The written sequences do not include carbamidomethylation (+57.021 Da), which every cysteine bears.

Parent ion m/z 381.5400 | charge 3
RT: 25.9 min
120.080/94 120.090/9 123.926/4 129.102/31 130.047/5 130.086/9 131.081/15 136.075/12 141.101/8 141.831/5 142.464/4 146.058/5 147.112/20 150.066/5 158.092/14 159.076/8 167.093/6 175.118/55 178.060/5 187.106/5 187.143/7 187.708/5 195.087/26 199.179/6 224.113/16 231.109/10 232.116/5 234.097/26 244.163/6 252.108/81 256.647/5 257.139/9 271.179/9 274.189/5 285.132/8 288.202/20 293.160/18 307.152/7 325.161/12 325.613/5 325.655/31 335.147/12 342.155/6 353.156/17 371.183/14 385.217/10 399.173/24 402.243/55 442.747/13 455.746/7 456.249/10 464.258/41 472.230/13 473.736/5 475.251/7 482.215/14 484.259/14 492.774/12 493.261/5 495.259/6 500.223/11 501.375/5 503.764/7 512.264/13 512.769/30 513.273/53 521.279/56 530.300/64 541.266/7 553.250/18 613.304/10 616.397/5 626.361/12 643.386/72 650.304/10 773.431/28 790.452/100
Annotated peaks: 175.118 (y1 +R), 288.202 (y2 +L), 402.243 (y3 +N), 530.300 (y4 +Q), 643.386 (y5 +L), 790.452 (y6 +F), 464.258 (y7^2+ +H), 492.774 (y8^2+ +G), 521.279 (y9^2+ +G), 159.076 (b2 +TG), 353.156 (b4 +GH), 500.223 (b5 +F), 613.304 (b6 +L), 307.152 (b6^2+), 371.183 (b7^2+ +Q), 158.092 (y1-NH3), 271.179 (y2-NH3), 385.217 (y3-NH3), 513.273 (y4-NH3), 257.139 (y4-NH3^2+), 626.361 (y5-NH3), 773.431 (y6-NH3), 455.746 (y7-NH3^2+), 484.259 (y8-NH3^2+), 512.769 (y9-NH3^2+), 335.147 (b4-H2O), 482.215 (b5-H2O), 131.081 (a2), 325.161 (a4), 472.230 (a5), 167.093 (int. GH-CO), 195.087 (int. GH), 252.108 (int. GGH), 285.132 (int. HF), 342.155 (int. GHF), 399.173 (int. GGHF), 120.080 (imm(F))
Possible identities:
  TGGHFLQNLR: 0.99
Modified residues: none; Theoretical neutral mass: 1141.5992 Da; Mass error: -0.9 ppm; Explained intensity: 73%; Bond coverage: 9 of 9; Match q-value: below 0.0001; Protein match: Delta-like protein (dsl-3, Q95Y10); Neutral mass: 1141.598 Da; Residues the ladder does not order: none

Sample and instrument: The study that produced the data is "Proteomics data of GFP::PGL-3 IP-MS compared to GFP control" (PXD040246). The sample is from Caenorhabditis elegans. Experimental condition: material: embryos; treatment: heat stress (26 °C); extract: GFP-Trap immunoprecipitation. Protease: trypsin. Instrument: Orbitrap Exploris 480 (fragmentation by HCD).